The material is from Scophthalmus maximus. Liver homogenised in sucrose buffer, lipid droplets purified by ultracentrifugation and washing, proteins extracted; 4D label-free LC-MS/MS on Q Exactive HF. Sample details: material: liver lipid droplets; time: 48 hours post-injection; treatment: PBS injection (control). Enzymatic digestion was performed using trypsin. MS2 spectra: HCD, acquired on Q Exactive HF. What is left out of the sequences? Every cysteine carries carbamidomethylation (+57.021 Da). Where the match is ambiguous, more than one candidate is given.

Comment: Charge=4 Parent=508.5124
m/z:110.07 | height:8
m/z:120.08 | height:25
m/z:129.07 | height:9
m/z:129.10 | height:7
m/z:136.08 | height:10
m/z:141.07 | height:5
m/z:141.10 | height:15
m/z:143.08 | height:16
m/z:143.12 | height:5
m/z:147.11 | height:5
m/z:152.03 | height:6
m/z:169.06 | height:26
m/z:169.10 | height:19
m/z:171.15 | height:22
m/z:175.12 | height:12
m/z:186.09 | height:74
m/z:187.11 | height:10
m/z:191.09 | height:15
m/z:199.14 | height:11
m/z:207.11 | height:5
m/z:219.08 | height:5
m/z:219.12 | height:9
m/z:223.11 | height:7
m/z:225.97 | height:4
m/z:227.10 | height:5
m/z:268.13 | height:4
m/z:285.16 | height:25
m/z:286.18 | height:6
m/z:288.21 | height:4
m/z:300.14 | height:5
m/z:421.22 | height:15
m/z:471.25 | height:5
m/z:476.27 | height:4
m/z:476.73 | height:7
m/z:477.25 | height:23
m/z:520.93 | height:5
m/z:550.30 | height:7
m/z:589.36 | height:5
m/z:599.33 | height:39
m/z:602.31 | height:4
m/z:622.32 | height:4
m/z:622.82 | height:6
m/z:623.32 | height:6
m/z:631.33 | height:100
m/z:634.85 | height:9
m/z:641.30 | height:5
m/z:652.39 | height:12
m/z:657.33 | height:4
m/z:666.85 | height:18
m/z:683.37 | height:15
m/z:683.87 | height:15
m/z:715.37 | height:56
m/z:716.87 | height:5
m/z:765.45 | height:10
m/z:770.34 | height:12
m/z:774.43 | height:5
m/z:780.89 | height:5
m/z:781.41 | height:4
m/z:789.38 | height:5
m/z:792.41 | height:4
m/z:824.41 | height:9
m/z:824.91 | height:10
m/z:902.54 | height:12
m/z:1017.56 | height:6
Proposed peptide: GQVVSMPAPM(+15.99)DHINLHIR
P(correct): 0.99
Mods: oxidation on M10 | Chemical formula: C87H143N27O25S2 | Intensity explained: 76% | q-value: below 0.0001 | Precursor neutral mass: 2030.020 Da | Stretches of unproven order: G1-Q2, P9-M10, H12-I13, N14-H16
Matched peaks:
imm H 110.07
internal-PA-CO 141.10
b2-NH3 169.06
internal-PA 169.10
internal-VV-CO 171.15
y1 175.12
b2 186.09
internal-VS 187.11
internal-SM-CO 191.09
internal-VV 199.14
internal-SM 219.08
b3-NH3 268.13
b3 285.16
internal-VVS 286.18
y2 288.21
internal-MPA 300.14
y10+++ 421.22
b5 471.25
y12+++ 477.25
y13+++ 520.93
y10-CH4SO++ 599.33
y10-H2O++ 622.32
y10-H2O++ M+1 622.82
y10-H2O++ M+2 623.32
y10++ 631.33
y11-CH4SO++ 634.85
y5 652.39
y11++ 666.85
y12-CH4SO++ 683.37
y12-CH4SO++ M+1 683.87
y12++ 715.37
y13++ 780.89
y14-CH4SO++ 792.41
y14++ 824.41
y14++ M+1 824.91
y7 902.54
y8 1017.56